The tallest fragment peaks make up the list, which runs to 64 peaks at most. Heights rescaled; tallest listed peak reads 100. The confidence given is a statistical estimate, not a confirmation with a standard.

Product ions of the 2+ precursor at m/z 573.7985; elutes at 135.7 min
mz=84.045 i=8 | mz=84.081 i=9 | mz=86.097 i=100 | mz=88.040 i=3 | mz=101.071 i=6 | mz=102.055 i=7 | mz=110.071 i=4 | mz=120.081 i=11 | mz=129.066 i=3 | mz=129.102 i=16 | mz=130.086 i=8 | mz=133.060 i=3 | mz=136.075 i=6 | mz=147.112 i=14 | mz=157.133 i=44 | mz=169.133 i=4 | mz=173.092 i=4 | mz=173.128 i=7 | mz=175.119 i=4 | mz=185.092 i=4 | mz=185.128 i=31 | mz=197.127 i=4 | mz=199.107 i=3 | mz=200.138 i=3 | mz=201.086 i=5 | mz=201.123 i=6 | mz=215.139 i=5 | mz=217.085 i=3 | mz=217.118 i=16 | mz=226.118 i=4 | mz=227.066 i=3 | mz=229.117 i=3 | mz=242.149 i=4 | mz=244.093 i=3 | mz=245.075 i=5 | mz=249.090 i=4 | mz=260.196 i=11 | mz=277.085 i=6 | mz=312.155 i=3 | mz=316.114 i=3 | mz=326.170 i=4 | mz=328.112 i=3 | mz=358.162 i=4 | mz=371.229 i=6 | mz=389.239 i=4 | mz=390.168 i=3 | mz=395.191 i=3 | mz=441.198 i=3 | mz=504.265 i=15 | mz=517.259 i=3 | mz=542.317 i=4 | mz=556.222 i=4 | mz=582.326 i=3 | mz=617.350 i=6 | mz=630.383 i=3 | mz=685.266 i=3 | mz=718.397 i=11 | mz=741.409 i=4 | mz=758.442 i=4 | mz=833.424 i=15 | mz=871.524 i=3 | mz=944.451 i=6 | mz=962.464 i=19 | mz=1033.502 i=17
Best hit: LAEDTIDELK, probability 99%
Formula: C49H83N11O20 | Monoisotopic mass: 1145.5816 Da | Precursor error: +0.8 ppm | Share of listed intensity explained: 74% | Cleavages seen: 9 of 9 | Order not fixed by the main ion series: none
Fragment annotation: immonium L/I = 86.097 | a2 = 157.133 | b2 = 185.128 | y8 = 962.464 | y9 = 1033.502 | y1-H2O = 129.102 | y7 = 833.424 | y4 = 504.265 | y1 = 147.112 | y2 = 260.196 | y6 = 718.397 | immonium K-NH3 = 84.081 | immonium E-H2O = 84.045 | y1-NH3 = 130.086 | immonium E = 102.055 | y3-H2O = 371.229 | internal ID-CO = 201.123 | y8-H2O = 944.451 | y5 = 617.350 | internal ED = 245.075 | internal AE = 201.086 | internal TI = 215.139 | internal AE-CO = 173.092 | y3 = 389.239 | internal IDE = 358.162 | internal TI-H2O = 197.127 | y9++ = 517.259 | internal AED = 316.114 | internal ID = 229.117 | immonium D = 88.040 | internal ED-H2O = 227.066

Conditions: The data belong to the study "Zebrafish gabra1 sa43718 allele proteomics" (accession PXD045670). The sample derives from Danio rerio. Proteomics of whole brain homogenates from zebrafish larvae carrying the gabra1 sa43718 nonsense allele compared with wildtype siblings. Pools of nine brains per genotype with two biological replicates were analysed to find proteins with abnormal expression after loss of gabra1 function. Sample conditions: material: whole brain homogenate. Enzyme used for proteolysis: trypsin. The instrument in this experiment was Q Exactive.